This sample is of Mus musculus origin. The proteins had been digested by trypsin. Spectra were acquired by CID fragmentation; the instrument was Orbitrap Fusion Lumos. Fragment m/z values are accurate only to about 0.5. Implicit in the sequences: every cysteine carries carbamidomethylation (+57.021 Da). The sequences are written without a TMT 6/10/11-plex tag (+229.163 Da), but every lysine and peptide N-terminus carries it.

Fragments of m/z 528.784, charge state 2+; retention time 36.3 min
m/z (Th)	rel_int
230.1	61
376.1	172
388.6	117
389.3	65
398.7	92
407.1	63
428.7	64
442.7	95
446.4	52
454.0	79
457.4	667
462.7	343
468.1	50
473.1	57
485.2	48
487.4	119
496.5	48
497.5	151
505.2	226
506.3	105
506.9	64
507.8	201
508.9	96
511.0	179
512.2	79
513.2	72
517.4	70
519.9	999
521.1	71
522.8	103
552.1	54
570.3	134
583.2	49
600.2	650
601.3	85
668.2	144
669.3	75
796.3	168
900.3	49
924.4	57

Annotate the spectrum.
389.3: y(3)+, 457.4: b(2)+, 485.2: y(5)-H2O+, 519.9: p-H2O++, 600.2: y(6)+, 601.3: y(6)+ 13C, 668.2: b(5)+, 669.3: b(5)+ 13C, 796.3: b(6)+, 924.4: b(7)+

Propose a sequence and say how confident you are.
{"NLPGGQQN": 0.99}